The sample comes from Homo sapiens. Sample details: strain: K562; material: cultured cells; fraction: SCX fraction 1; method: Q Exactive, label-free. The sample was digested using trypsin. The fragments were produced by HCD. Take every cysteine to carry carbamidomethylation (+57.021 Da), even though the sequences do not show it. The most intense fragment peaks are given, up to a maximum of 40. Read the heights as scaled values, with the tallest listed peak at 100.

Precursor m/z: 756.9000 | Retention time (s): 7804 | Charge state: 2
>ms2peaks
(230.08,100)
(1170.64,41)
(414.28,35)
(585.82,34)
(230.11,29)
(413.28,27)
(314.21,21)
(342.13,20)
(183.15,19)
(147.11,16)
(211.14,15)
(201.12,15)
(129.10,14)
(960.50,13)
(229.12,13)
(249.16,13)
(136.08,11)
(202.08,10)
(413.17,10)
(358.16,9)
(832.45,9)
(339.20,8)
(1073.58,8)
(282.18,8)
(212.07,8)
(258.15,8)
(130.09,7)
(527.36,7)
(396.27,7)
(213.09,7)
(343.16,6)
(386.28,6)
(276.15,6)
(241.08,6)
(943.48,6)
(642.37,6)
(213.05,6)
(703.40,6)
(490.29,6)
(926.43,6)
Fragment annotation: b2 (230.08), y10 (1170.64), y10 2+ (585.82), int VTI (314.21), int LP-CO (183.15), y1 (147.11), int LP (211.14), int VT (201.12), y1-H2O (129.10), y8 (960.50), a2 (202.08), y7 (832.45), int PLQ (339.20), y9 (1073.58), b2-H2O (212.07), y2-H2O (258.15), y1-NH3 (130.09), b3 (343.16), y2 (276.15), y8-NH3 (943.48), y11 2+ (642.37), b2-NH3 (213.05), y6 (703.40), y4 (490.29)
ID: DNLPLQENVTIQ[Deamidated]K
Assignment confidence: 99%
Monoisotopic mass: 1511.7831 Da; Backbone bonds with an ion: 9 of 12; Organism: Homo sapiens; Neutral mass: 1511.785 Da